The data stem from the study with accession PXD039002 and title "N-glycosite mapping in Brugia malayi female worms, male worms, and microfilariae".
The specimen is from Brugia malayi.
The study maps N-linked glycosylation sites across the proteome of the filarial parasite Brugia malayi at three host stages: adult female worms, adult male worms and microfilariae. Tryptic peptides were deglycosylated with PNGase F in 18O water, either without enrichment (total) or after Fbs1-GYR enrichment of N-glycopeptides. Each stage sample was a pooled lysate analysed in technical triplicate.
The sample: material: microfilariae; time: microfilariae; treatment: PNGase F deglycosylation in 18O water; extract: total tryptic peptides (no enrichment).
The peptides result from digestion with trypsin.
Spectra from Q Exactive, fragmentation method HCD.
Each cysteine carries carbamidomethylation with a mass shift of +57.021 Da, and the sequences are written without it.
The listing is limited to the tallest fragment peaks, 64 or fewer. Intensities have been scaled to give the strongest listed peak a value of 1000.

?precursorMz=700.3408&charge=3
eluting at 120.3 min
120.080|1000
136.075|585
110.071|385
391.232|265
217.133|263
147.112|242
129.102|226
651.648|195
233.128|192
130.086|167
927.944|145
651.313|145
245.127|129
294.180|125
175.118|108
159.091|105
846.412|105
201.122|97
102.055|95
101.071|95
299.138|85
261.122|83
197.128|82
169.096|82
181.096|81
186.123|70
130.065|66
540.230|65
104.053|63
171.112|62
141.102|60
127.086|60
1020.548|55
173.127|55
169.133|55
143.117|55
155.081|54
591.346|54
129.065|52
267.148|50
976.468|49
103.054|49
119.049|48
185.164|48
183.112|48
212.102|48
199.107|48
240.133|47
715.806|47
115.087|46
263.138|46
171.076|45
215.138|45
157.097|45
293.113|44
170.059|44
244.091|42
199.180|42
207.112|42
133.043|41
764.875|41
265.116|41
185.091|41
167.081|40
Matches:
1) FPYYENQHMQAVSLPFK - near certain, 99%
Mods: none
Theoretical neutral mass: 2097.9982 Da
Explained intensity: 74%
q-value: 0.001
Protein: BMA-SRP-2 (bma-srp-2, O18656)
Position in protein: 237-253
Taxon: Brugia malayi
Fragment assignments:
120.080|1000 [imm. F]
136.075|585 [imm. Y]
110.071|385 [imm. H]
391.232|265 [y3]
217.133|263 [a2]
147.112|242 [y1]
129.102|226 [y1-H2O]
651.648|195 [y16(3+) M+1]
233.128|192 [internal PY-CO]
130.086|167 [y1-NH3]
927.944|145 [y15(2+)]
651.313|145 [y16(3+)]
245.127|129 [b2]
294.180|125 [y2]
175.118|108 [n/a]
159.091|105 [n/a]
846.412|105 [y14(2+)]
201.122|97 [internal SL]
102.055|95 [imm. E]
101.071|95 [imm. Q]
299.138|85 [n/a]
261.122|83 [internal PY]
197.128|82 [n/a]
169.096|82 [n/a]
181.096|81 [n/a]
186.123|70 [n/a]
130.065|66 [n/a]
540.230|65 [b8(2+)]
104.053|63 [imm. M]
171.112|62 [internal AV]
141.102|60 [n/a]
127.086|60 [n/a]
1020.548|55 [y9]
173.127|55 [internal SL-CO]
169.133|55 [n/a]
143.117|55 [internal AV-CO]
155.081|54 [n/a]
591.346|54 [y5]
129.065|52 [n/a]
267.148|50 [n/a]
976.468|49 [y16(2+)]
103.054|49 [n/a]
119.049|48 [n/a]
185.164|48 [n/a]
183.112|48 [internal SL-H2O]
212.102|48 [n/a]
199.107|48 [n/a]
240.133|47 [n/a]
715.806|47 [n/a]
115.087|46 [n/a]
263.138|46 [n/a]
171.076|45 [n/a]
215.138|45 [n/a]
157.097|45 [n/a]
293.113|44 [internal YE]
170.059|44 [n/a]
244.091|42 [internal EN]
199.180|42 [n/a]
207.112|42 [n/a]
133.043|41 [n/a]
764.875|41 [y13(2+)]
265.116|41 [internal YE-CO]
185.091|41 [n/a]
167.081|40 [n/a]